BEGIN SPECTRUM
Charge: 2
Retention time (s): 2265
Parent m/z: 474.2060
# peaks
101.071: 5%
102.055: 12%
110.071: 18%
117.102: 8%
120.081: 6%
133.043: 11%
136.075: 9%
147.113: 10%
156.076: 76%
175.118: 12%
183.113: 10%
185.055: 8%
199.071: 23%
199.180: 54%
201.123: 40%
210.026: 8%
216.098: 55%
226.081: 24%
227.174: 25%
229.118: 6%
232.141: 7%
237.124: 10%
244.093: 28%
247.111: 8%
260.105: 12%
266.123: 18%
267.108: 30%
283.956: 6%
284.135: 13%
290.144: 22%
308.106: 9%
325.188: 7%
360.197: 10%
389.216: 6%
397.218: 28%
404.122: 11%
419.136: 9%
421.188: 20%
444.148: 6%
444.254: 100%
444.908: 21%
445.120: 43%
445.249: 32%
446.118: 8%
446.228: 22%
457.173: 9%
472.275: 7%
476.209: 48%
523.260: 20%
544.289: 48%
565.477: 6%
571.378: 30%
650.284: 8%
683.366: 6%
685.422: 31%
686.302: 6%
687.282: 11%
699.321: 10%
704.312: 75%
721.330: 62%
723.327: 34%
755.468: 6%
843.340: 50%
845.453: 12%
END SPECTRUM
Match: NEC[Carbamidomethyl]FLQH
Confidence: 98%
Modifications: carbamidomethylation on C3
Calculated monoisotopic mass: 946.3967 Da
Error: +0.8 ppm
Explained intensity: 35%
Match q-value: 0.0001
Observed mass: 946.397 Da
Ions assigned: y1 = 156.08, y5 = 704.31, a2 = 216.10, y4 = 544.29, y2-NH3 = 267.11, y3 = 397.22, b2 = 244.09, b2-H2O = 226.08, int C[Carbamidomethyl]FL = 421.19, y2-H2O = 266.12, immonium H = 110.07, y2 = 284.14, immonium E = 102.06, immonium C(cam) = 133.04, b3 = 404.12, immonium F = 120.08, int FLQ = 389.22, immonium Q = 101.07

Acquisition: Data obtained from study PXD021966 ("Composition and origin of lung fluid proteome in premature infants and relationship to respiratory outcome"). Sample organism: Homo sapiens. The sample: material: tracheal aspirate; clinical group: intubated premature infant with lung injury. The enzyme used for digestion was trypsin. Instrument used: Q Exactive. Fragmentation used: HCD.